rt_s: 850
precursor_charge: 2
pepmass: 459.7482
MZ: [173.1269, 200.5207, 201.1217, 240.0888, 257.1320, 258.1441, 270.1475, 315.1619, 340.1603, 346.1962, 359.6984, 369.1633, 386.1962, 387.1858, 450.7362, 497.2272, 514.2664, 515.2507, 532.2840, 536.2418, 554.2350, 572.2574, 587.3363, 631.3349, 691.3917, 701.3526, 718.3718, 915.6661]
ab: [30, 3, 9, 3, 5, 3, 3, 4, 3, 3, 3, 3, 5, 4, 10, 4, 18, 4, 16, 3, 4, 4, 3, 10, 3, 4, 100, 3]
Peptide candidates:
- SISVQQEK, probability 0.60
- anything else, probability 0.40
Precursor neutral mass: 917.482 Da
Interpreted peaks: 718.3718 is y6; 173.1269 is a2; 514.2664 is y4-H2O; 631.3349 is y5; 450.7362 is prec-H2O 2+; 201.1217 is b2; 386.1962 is y3-H2O; 387.1858 is y3-NH3; 701.3526 is y6-NH3; 515.2507 is y4-NH3; 270.1475 is b3-H2O; 258.1441 is y2-H2O

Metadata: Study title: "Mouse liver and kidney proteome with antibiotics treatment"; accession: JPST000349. Taxonomy: Mus musculus. Enzymatic digestion was performed using trypsin. Instrument for these spectra: TripleTOF 5600.